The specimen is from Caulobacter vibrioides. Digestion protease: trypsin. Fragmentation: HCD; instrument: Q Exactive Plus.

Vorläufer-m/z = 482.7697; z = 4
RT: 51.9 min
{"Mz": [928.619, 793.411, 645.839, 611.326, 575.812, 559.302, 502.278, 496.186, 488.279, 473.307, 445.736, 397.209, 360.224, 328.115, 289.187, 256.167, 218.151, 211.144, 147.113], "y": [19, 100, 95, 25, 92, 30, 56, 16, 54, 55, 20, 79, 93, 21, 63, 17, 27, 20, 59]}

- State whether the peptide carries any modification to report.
  No modifications to list.

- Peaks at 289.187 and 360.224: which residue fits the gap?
  The match is alanine (A): gap 71.037, residue mass 71.037.

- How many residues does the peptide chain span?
  18 amino acid residues.

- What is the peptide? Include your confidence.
  SRPFAPHPLFASFIAAAK (confidence 0.99)

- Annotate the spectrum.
  y1: 147.113
int(PL): 211.144
y2: 218.151
int(IAA): 256.167
y3: 289.187
y4: 360.224
b7^2: 397.209
b8^2: 445.736
y5: 473.307
b9^2: 502.278
b5: 559.302
b10^2: 575.812
b11^2: 611.326
b12-H2O^2: 645.839
b7: 793.411